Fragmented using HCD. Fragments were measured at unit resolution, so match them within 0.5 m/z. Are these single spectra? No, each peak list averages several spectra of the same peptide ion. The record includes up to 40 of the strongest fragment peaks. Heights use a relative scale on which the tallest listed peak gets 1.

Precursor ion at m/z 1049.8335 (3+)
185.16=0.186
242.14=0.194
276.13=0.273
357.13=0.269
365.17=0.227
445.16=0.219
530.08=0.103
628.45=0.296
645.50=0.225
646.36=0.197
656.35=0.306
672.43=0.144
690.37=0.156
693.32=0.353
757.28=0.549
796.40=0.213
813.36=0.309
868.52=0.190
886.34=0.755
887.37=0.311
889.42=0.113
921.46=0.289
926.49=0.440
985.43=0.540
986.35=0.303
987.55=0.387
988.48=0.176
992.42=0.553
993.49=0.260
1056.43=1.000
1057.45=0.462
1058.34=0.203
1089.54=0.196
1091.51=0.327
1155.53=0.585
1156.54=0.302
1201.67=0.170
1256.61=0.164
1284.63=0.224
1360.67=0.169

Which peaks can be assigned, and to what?
242.14: b(2); 365.17: y(3); 645.50: b(11) 2+; 656.35: y(6); 757.28: y(7); 796.40: b(7)-NH3; 813.36: b(7); 868.52: b(15) 2+; 886.34: y(8); 887.37: y(8) iso1; 926.49: b(8); 985.43: y(9); 986.35: y(9) iso1; 1056.43: y(10); 1057.45: y(10) iso1; 1089.54: b(9); 1155.53: y(11); 1156.54: y(11) iso1; 1284.63: y(12); 1360.67: b(12)

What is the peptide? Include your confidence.
IKEEQGQIYEAADLM(+15.99)QEVAVETFGSM(+15.99)AK
Match probability: 0.99

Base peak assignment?
m/z: 1056.43 | Ion: y(10) | Description: the last 10 residues (AVETFGSMAK), charge 1+

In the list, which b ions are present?
b2, b7, b8, b9, b11, b12 and b15.

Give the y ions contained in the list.
y3, y6, y7, y8, y9, y10, y11 and y12.

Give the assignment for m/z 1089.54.
That's b(9) at m/z 1089.54, in other words the first 9 residues (IKEEQGQIY), charge 1+.